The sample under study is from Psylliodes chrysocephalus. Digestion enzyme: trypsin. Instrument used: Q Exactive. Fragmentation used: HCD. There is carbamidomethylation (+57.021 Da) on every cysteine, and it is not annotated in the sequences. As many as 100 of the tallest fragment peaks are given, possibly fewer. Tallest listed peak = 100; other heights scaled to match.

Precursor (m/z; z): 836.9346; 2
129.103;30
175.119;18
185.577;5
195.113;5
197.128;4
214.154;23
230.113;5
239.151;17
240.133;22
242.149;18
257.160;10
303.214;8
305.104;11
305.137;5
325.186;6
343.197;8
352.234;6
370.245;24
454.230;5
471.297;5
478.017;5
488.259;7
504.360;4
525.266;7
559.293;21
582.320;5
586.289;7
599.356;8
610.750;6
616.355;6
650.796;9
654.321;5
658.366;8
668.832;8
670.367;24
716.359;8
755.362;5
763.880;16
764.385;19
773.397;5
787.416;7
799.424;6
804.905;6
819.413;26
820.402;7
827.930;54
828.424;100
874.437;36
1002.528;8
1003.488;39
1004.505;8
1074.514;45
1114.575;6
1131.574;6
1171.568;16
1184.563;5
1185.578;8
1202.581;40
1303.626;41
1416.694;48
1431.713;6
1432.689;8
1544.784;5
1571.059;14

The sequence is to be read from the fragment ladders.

Charge 2+ and m/z 836.9346 put the neutral mass of the precursor at 1671.855 Da.

y ions: C-terminus first, starting mass water plus a proton (19.018):
y1 175.119: +156.101 = R
y? 488.259: +313.140 = a stretch of undetermined residues
y? 559.293: +71.034 = A
y? 658.366: +99.073 = V
y? 787.416: +129.050 = E
y? 874.437: +87.021 = S
y? 1003.488: +129.051 = E
y? 1074.514: +71.026 = A
y? 1202.581: +128.067 = Q
y? 1303.626: +101.045 = T
y? 1416.694: +113.068 = L/I
Subtracting the last y ion from MH+: 256.17 = possibly K + Q

b ions read from the N-terminal end; the starting point is a proton (1.007):
b2 257.160: +256.153 = possibly K + Q
b3 370.245: +113.085 = L/I
b4 471.297: +101.052 = T
b5 599.356: +128.059 = Q
b7 799.424: +200.068 = possibly A + E
b? 1114.575: +315.151 = a stretch of undetermined residues

Reading, N- to C-terminus: [gap 256.153]LTQAESEVA[gap 313.140]R (unresolved stretches are given as masses). Leu and Ile weigh the same, so both are written L.

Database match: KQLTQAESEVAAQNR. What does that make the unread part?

KQ weighs 256.154, for the gap of 256.153.
AQN weighs 313.139, for the gap of 313.140.
Whole peptide: calculated 1671.854 Da, measured 1671.855.

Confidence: 99%
Peak labels:
y1: 175.119
y4: 488.259
y5: 559.293
y6: 658.366
y7: 787.416
y8: 874.437
y9: 1003.488
y10: 1074.514
y11: 1202.581
y12: 1303.626
y13: 1416.694
y14: 1544.784
b2: 257.160
b3: 370.245
b4: 471.297
b5: 599.356
b7: 799.424
b10: 1114.575
y11-H2O: 1184.563
y14-H2O++: 763.880
y14-NH3++: 764.385
b2-H2O: 239.151
b2-NH3: 240.133
b3-H2O: 352.234
b5-NH3: 582.320
prec-H2O++: 827.930
prec-NH3++: 828.424
int. QL-CO: 214.154
int. TQ: 230.113
int. QL: 242.149
int. QLT-H2O: 325.186
int. QLT: 343.197